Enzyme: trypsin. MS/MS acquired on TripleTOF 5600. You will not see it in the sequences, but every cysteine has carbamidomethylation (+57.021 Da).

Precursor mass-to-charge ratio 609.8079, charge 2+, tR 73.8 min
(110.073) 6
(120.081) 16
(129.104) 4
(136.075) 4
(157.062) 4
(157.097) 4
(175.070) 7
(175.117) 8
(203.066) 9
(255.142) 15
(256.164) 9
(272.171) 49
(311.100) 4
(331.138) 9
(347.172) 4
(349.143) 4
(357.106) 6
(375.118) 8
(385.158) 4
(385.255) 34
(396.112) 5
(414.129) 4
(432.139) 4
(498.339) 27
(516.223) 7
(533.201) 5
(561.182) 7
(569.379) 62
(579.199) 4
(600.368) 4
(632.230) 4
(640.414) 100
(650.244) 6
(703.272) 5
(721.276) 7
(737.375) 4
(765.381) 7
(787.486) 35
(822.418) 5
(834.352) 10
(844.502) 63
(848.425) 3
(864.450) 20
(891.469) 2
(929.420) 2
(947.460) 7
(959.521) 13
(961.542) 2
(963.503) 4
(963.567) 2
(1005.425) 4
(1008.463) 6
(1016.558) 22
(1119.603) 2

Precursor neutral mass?
Result 1217.601 Da; calc: (m/z − 1.00728) × 2.

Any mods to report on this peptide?
No modification to report.

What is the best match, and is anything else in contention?
SDGDGFAAIIPR
Match confidence: 99%

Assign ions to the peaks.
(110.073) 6 ?
(120.081) 16 Imm-F
(129.104) 4 ?
(136.075) 4 ?
(157.062) 4 ?
(157.097) 4 ?
(175.070) 7 a(2)
(175.117) 8 y(1)
(203.066) 9 b(2)
(255.142) 15 y(2)-NH3
(256.164) 9 internal-AAI
(272.171) 49 y(2)
(311.100) 4 ?
(331.138) 9 ?
(347.172) 4 internal-GFAA
(349.143) 4 ?
(357.106) 6 b(4)-H2O
(375.118) 8 b(4)
(385.158) 4 ?
(385.255) 34 y(3)
(396.112) 5 ?
(414.129) 4 b(5)-H2O
(432.139) 4 b(5)
(498.339) 27 y(4)
(516.223) 7 ?
(533.201) 5 ?
(561.182) 7 ?
(569.379) 62 y(5)
(579.199) 4 b(6)
(600.368) 4 ?
(632.230) 4 b(7)-H2O
(640.414) 100 y(6)
(650.244) 6 b(7)
(703.272) 5 b(8)-H2O
(721.276) 7 b(8)
(737.375) 4 ?
(765.381) 7 ?
(787.486) 35 y(7)
(822.418) 5 ?
(834.352) 10 b(9)
(844.502) 63 y(8)
(848.425) 3 ?
(864.450) 20 ?
(891.469) 2 ?
(929.420) 2 b(10)-H2O
(947.460) 7 b(10)
(959.521) 13 y(9)
(961.542) 2 ?
(963.503) 4 ?
(963.567) 2 ?
(1005.425) 4 ?
(1008.463) 6 ?
(1016.558) 22 y(10)
(1119.603) 2 ?

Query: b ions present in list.
b2, b4, b5, b6, b7, b8, b9 and b10.